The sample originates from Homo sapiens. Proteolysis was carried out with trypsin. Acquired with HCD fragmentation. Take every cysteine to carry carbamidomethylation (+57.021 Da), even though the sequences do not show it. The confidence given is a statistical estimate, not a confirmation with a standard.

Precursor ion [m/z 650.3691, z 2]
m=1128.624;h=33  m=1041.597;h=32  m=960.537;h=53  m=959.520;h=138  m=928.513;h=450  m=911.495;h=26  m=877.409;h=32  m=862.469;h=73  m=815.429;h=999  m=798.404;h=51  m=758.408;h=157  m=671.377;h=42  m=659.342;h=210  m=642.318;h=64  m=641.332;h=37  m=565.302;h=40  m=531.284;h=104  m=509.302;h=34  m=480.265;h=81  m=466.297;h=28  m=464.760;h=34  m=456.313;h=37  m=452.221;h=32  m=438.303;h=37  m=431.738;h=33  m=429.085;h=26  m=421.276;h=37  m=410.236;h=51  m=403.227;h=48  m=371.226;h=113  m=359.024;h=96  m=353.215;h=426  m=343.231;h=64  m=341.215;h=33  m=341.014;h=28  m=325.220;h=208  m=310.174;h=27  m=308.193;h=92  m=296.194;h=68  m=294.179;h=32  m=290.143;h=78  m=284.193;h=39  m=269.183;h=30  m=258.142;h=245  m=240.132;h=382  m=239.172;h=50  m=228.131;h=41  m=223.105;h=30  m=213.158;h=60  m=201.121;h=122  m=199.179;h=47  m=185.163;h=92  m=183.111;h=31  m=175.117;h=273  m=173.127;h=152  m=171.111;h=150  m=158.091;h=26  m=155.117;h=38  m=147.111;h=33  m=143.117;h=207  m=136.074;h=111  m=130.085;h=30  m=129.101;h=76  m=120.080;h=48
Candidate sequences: {"GLSIIGVQQIDR picked at isotope +1": "probable"}
Monoisotopic mass: 1297.7354 Da
From protein: Threonylcarbamoyladenosine tRNA methylthiotransferase (CDKAL1, Q5VV42)
Labelled peaks:
m=1128.624;h=33(y(10))  m=1041.597;h=32(y(9))  m=960.537;h=53(?)  m=959.520;h=138(?)  m=928.513;h=450(y(8))  m=911.495;h=26(?)  m=877.409;h=32(?)  m=862.469;h=73(?)  m=815.429;h=999(y(7))  m=798.404;h=51(y(7)-17)  m=758.408;h=157(y(6))  m=671.377;h=42(?)  m=659.342;h=210(y(5))  m=642.318;h=64(y(5)-17)  m=641.332;h=37(y(5)-18)  m=565.302;h=40(?)  m=531.284;h=104(y(4))  m=509.302;h=34(?)  m=480.265;h=81(?)  m=466.297;h=28(b(5)-18)  m=464.760;h=34(y(8)(2+))  m=456.313;h=37(?)  m=452.221;h=32(?)  m=438.303;h=37(?)  m=431.738;h=33(?)  m=429.085;h=26(?)  m=421.276;h=37(?)  m=410.236;h=51(?)  m=403.227;h=48(y(3))  m=371.226;h=113(b(4))  m=359.024;h=96(?)  m=353.215;h=426(b(4)-18)  m=343.231;h=64(a(4))  m=341.215;h=33(?)  m=341.014;h=28(?)  m=325.220;h=208(?)  m=310.174;h=27(?)  m=308.193;h=92(?)  m=296.194;h=68(?)  m=294.179;h=32(?)  m=290.143;h=78(y(2))  m=284.193;h=39(int IIG)  m=269.183;h=30(?)  m=258.142;h=245(b(3))  m=240.132;h=382(b(3)-18)  m=239.172;h=50(?)  m=228.131;h=41(int VQ)  m=223.105;h=30(?)  m=213.158;h=60(?)  m=201.121;h=122(int LS)  m=199.179;h=47(?)  m=185.163;h=92(?)  m=183.111;h=31(int LS-18)  m=175.117;h=273(y(1))  m=173.127;h=152(int LS-28)  m=171.111;h=150(b(2))  m=158.091;h=26(y(1)-17)  m=155.117;h=38(?)  m=147.111;h=33(?)  m=143.117;h=207(a(2))  m=136.074;h=111(?)  m=130.085;h=30(?)  m=129.101;h=76(?)  m=120.080;h=48(?)